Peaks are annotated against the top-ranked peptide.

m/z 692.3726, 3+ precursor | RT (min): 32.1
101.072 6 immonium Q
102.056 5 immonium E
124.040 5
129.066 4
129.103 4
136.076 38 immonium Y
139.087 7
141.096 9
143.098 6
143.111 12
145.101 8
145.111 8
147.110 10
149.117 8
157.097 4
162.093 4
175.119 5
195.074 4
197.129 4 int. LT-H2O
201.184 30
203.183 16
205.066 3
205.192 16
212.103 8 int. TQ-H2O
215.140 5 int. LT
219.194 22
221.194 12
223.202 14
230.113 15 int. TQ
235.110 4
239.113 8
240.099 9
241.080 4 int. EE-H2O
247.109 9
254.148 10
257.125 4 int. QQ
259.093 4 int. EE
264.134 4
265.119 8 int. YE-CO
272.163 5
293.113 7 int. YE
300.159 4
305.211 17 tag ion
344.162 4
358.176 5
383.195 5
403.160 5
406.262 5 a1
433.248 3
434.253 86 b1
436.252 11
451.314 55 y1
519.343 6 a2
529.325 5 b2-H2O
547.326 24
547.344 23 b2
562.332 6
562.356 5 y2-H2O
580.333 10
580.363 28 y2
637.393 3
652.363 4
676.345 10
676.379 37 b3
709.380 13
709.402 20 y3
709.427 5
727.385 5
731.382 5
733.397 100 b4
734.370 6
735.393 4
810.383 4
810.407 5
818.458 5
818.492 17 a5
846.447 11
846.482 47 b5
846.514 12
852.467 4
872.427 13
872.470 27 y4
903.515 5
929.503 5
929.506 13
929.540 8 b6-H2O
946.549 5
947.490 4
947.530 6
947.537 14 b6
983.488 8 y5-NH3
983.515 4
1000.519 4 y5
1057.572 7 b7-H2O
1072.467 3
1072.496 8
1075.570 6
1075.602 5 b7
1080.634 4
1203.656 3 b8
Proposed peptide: [+304.2054]-EIEGLTQQYEEK[+304.2054] (0.99)
Mods: an iTRAQ 8-plex tag on the N-terminus and an iTRAQ 8-plex tag on K12
Formula: C77[13C]14H147N21[15N]2O31
Share of listed intensity explained: 56%
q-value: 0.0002
From protein: Myosin heavy chain 11 (MYH11, A0ABI7XLU1)
Position in protein: 1407-1418
Species: Felis catus
Observed mass: 2074.096 Da
Residues whose order the peaks leave open: none

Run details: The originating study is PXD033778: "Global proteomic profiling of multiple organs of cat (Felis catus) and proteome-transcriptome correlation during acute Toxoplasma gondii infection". The sample comes from Felis catus. Sample conditions: time: 7 days post-infection. Digest: trypsin. Acquisition was done on TripleTOF 5600.